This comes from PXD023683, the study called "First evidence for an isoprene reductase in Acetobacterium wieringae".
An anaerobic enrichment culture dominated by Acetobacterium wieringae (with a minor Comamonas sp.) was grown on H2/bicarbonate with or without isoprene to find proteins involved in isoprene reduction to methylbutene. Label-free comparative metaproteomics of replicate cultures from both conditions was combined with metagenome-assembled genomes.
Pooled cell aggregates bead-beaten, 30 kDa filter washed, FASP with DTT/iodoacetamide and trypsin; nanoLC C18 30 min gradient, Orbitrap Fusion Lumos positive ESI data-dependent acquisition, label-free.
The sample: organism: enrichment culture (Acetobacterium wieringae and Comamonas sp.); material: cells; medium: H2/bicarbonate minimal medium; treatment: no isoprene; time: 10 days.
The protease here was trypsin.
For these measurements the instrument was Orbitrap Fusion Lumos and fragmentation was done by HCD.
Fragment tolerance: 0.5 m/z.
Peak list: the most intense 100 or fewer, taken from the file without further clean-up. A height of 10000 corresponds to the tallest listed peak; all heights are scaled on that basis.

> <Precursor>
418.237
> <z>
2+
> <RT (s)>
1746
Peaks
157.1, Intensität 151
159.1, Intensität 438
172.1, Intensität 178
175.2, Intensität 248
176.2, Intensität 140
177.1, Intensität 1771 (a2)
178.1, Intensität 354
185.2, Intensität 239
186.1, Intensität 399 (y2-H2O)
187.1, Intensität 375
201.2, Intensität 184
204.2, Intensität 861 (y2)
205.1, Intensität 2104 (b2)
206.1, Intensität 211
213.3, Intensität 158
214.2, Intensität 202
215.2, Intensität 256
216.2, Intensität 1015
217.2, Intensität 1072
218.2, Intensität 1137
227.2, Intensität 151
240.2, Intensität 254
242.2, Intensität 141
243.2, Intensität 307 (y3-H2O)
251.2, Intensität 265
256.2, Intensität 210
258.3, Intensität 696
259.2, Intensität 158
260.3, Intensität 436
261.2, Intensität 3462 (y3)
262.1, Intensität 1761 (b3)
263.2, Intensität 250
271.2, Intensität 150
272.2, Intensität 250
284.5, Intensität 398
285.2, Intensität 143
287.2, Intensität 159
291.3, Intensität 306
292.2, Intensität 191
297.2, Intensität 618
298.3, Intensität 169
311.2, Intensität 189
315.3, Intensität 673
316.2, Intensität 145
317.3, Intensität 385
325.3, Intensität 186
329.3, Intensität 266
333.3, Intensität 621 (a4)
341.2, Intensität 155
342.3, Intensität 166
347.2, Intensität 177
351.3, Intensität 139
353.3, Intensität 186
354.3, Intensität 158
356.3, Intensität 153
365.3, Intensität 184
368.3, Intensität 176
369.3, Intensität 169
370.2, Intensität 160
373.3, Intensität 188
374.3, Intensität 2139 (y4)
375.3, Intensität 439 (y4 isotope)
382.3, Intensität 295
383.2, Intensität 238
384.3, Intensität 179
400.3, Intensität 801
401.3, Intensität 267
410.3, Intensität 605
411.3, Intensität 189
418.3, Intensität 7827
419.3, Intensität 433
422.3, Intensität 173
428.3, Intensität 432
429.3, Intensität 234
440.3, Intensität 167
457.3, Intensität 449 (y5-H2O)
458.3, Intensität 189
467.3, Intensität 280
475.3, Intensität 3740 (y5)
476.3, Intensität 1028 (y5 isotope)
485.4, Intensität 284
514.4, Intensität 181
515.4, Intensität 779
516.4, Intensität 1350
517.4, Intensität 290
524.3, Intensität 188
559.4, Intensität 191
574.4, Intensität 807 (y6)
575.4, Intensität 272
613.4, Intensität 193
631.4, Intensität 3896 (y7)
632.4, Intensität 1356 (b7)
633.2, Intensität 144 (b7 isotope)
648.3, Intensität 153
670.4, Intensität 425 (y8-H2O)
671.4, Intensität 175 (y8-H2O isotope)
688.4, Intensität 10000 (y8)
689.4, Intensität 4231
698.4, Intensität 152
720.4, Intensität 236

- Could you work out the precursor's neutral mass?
  834.459 Da, obtained as 2 × (m/z − 1.00728).

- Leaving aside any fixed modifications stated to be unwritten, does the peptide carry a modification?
  No.

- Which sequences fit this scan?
  FGGVTLGGK 99%

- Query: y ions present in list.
  y2, y3, y4, y5, y6, y7 and y8.